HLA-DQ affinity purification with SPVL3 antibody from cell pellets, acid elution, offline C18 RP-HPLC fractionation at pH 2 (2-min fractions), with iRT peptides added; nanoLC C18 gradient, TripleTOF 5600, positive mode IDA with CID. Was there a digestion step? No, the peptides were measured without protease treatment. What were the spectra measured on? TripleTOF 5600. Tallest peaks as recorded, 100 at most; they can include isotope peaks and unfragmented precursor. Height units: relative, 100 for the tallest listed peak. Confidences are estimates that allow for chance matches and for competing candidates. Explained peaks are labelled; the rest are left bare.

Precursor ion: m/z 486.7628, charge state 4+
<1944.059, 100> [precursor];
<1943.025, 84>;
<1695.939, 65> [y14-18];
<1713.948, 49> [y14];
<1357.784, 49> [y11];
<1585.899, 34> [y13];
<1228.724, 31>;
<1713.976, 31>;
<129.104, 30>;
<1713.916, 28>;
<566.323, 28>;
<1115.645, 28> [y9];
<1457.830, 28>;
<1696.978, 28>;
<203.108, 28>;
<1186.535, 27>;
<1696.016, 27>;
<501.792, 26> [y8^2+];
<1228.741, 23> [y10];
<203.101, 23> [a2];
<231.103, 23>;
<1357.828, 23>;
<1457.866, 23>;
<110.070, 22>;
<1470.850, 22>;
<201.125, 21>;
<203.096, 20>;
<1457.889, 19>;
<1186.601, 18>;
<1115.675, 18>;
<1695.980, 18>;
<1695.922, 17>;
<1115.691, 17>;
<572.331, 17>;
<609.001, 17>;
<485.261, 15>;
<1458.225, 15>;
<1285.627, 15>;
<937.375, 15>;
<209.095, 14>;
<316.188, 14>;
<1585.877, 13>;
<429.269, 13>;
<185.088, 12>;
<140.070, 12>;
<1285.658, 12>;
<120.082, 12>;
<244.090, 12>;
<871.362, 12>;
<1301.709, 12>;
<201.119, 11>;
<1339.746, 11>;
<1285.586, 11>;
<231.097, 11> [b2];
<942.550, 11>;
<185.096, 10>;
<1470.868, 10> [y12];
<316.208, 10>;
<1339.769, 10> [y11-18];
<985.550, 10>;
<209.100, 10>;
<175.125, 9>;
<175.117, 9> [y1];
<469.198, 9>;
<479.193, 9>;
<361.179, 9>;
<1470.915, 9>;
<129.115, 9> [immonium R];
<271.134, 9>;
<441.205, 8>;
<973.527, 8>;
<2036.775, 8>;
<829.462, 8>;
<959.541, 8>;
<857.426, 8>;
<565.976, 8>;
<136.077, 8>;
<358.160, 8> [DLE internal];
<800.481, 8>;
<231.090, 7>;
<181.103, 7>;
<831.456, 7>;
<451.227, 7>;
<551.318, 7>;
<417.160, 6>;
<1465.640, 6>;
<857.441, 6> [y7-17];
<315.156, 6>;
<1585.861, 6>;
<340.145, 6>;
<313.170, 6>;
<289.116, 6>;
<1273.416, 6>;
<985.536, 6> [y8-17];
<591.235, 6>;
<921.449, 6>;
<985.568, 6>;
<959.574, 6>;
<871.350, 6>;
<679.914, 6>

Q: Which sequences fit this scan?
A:
1) TEQDLELIKERETAIR (prob. 0.99)

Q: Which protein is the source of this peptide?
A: Syntaxin-12 (STX12, Q86Y82), residues 174 to 189.